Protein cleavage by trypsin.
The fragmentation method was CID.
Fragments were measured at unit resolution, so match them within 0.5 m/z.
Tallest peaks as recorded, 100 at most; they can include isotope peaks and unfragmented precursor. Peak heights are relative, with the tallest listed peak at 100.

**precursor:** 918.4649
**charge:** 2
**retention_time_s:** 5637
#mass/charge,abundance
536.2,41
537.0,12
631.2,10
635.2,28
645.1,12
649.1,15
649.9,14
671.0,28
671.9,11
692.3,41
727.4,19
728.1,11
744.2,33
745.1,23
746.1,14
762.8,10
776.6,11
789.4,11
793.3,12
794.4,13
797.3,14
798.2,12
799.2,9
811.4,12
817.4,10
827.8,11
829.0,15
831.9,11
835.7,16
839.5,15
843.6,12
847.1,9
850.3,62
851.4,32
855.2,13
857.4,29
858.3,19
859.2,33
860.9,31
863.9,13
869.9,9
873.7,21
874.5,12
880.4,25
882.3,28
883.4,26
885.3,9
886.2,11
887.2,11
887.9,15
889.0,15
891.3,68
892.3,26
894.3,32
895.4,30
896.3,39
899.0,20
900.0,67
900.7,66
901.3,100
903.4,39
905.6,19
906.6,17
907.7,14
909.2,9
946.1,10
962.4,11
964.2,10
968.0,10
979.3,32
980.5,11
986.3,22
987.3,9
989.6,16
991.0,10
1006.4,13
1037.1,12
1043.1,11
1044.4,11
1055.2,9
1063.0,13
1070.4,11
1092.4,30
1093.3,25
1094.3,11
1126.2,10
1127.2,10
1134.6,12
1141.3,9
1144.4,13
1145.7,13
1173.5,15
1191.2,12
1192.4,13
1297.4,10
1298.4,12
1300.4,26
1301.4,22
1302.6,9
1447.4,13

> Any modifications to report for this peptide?
No modification to report.

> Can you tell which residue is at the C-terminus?
Arginine, i.e. R.

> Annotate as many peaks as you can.
536.2 y4, 537.0 y4 13C, 635.2 y5, 645.1 b6, 692.3 y6, 744.2 b7, 793.3 y7, 850.3 y8, 851.4 y8 13C, 857.4 b8, 858.3 b8 13C, 860.9 y16 2+, 979.3 y9, 986.3 b9, 987.3 b9 13C, 1092.4 y10, 1093.3 y10 13C, 1144.4 b11, 1173.5 y11-H2O or a12

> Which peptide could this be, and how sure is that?
DMGIDLVIEGTGVFVDR [0.99]